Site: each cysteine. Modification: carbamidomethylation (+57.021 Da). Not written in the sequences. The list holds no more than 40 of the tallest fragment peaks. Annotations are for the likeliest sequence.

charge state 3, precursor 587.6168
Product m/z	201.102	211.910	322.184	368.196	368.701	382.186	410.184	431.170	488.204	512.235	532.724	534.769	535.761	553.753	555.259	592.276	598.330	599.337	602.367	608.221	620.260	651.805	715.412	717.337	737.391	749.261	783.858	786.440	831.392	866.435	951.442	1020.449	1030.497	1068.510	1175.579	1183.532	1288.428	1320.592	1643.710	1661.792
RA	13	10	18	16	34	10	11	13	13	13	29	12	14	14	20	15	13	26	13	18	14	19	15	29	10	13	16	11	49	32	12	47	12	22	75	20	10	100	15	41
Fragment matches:
y2 +FR 322.18
y4 +YL 598.33
y5^2 +H 368.20
y6 +M 866.44
y8 +MA 1068.51
y8^2 534.77
y9 +N[+0.9840] 1183.53
y9^2 592.28
y10 +H 1320.59
y11^2 +I 717.34
y13 +PM 1661.79
y13^2 831.39
Candidates, best first:
- VPMIHN[+0.9840]MAMHYLFR, probability 99%
Mods: deamidation on N6
Mass error: -4.2 ppm
Bond coverage: 9 of 13
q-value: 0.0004
Organism: Mus musculus
Observed mass: 1759.829 Da

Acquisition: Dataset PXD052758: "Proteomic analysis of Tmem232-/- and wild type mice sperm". The biological material was derived from Mus musculus. Sample details: material: sperm from caudal epididymis; time: 8 weeks old; multiplexed genotypes: Tmem232 knockout and wild type. Enzymatic digestion was performed using trypsin. Which instrument? timsTOF Pro. The peak lists were processed by MaxQuant, which moves fragments of known charge to their 1+ m/z.